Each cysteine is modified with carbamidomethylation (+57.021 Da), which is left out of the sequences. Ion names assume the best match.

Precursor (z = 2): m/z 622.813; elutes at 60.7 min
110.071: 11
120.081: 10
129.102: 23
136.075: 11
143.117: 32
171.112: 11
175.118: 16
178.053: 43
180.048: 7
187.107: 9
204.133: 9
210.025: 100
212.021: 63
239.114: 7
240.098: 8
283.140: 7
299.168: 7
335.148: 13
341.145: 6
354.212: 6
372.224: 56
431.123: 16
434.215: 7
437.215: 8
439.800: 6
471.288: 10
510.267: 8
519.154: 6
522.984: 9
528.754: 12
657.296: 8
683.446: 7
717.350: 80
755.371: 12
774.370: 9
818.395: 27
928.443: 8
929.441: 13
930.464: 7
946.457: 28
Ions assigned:
  175.118 y1
  335.148 y2
  434.215 y3
  717.350 y5
  818.395 y6
  946.457 y7
  171.112 b2
  299.168 b3
  928.443 y7-H2O
  528.754 y8-H2O++
  510.267 b5-H2O
  143.117 a2
Putative peptide: GLQQTPWVCR (prob. 99%)
Mods: only the fixed ones
Matched intensity: 34%
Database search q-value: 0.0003
Precursor neutral mass: 1243.611 Da
Residues whose order the peaks leave open: G1-L2, P6-W7

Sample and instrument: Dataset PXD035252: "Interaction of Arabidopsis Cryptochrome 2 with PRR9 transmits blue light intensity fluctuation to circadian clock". The sample material stems from Arabidopsis thaliana. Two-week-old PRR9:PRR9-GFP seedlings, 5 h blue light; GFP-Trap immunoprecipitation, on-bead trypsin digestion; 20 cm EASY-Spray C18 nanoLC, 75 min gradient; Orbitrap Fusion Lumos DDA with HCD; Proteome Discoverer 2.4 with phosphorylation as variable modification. Experimental condition: genotype: PRR9:PRR9-GFP transgenic; material: seedlings; treatment: blue light 40 µmol m-2 s-1; time: 5 h blue light from ZT0 (ZT5); medium: MS medium with 3% sucrose; extract: GFP-Trap immunoprecipitation of PRR9-GFP, on-bead trypsin digest. Digested with trypsin. MS/MS on Orbitrap Fusion Lumos, fragmentation by HCD.